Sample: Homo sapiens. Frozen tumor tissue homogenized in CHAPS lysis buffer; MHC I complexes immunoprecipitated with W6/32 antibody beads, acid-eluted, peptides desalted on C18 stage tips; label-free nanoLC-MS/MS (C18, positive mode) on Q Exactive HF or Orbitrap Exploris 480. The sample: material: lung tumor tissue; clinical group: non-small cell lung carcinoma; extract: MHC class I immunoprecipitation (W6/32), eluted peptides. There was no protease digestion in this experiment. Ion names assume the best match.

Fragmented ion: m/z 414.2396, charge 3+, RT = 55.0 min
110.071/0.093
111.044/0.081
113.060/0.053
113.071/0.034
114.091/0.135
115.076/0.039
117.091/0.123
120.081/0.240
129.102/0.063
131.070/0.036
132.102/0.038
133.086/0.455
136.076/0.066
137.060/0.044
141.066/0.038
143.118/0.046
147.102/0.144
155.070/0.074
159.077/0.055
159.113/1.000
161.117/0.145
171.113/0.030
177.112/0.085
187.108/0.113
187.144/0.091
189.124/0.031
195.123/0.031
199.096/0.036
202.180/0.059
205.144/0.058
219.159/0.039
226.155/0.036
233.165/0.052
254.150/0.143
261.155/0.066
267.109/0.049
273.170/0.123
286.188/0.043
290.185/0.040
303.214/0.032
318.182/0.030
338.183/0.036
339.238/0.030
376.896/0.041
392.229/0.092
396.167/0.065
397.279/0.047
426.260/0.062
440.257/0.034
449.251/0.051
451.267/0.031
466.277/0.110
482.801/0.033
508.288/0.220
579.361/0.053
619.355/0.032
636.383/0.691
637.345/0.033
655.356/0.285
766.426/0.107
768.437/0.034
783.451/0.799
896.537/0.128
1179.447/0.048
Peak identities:
303.21: y2
466.28: y3
579.36: y4
290.19: y4^2
636.38: y5
783.45: y6
392.23: y6^2
896.54: y7
187.11: b2
129.10: y1-18
286.19: y2-17
449.25: y3-17
619.36: y5-17
766.43: y6-17
159.11: a2
141.07: internal GT-18
143.12: internal GI-28
159.08: internal GT
171.11: internal GI
318.18: internal IFG
120.08: imm F
136.08: imm Y
Interpretation: SVGTIFGIYRK
Confidence: very high
Modifications: none
Formula: C58H93N15O15
Monoisotopic mass: 1239.6976 Da
Precursor error: -0.5 ppm
Share of listed intensity explained: 53%
Cleavages seen: 7 of 10
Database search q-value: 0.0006
Source protein: Fructose-1,6-bisphosphatase 1 (FBP1, P09467)
Protein positions: 132-142
Precursor neutral mass: 1239.697 Da